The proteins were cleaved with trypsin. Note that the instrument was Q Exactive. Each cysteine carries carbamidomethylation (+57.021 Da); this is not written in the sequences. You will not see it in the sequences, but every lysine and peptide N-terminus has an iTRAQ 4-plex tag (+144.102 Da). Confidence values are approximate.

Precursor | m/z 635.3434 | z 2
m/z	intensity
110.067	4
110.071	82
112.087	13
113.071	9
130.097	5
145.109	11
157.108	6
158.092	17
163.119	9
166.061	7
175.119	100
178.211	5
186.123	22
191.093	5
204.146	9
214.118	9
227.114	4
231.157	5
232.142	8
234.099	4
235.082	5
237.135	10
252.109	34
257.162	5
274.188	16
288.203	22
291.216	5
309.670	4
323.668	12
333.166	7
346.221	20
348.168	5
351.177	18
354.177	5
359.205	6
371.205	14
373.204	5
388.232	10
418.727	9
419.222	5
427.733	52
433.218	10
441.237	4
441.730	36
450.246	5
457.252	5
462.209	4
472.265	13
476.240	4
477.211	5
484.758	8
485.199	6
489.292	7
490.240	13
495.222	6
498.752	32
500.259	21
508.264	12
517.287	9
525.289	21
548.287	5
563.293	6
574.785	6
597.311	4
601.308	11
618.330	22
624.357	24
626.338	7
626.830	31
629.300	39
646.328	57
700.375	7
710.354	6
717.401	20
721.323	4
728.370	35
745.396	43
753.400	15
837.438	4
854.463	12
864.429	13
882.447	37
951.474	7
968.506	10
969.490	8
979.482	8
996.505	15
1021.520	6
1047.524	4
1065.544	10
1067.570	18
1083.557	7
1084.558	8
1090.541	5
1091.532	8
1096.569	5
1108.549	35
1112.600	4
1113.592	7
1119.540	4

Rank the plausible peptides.
  SREEVHNVR, probability 99%

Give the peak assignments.
y1	175.12
imm H	110.07
b4	646.33
b5	745.40
b4-17	629.30
b6	882.45
b6^2+	441.73
b5-17	728.37
int HN	252.11
b7^2+	498.75
p-17^2+	626.83
y5	624.36
a4	618.33
int NV-28	186.12
b3-17	500.26
y4	525.29
a5	717.40
int VHN	351.18
y1-17	158.09
y2	274.19
y6	753.40
b7	996.51
y3-17	371.21
imm R-17	112.09
b7-17^2+	490.24
a6	854.46
b4^2+	323.67
y4-17	508.26
intact tag	145.11
b6-17^2+	433.22
y3	388.23
a7	968.51
int VH	237.14
b3	517.29
int NV	214.12
a1	204.15
b7-17	979.48
b1	232.14
p-18^2+	626.34
a3	489.29
y1-18	157.11
int EEVH	495.22
y8-17	1021.52
b5^2+	373.20
int VHNV	450.25
y2-17	257.16
b8^2+	548.29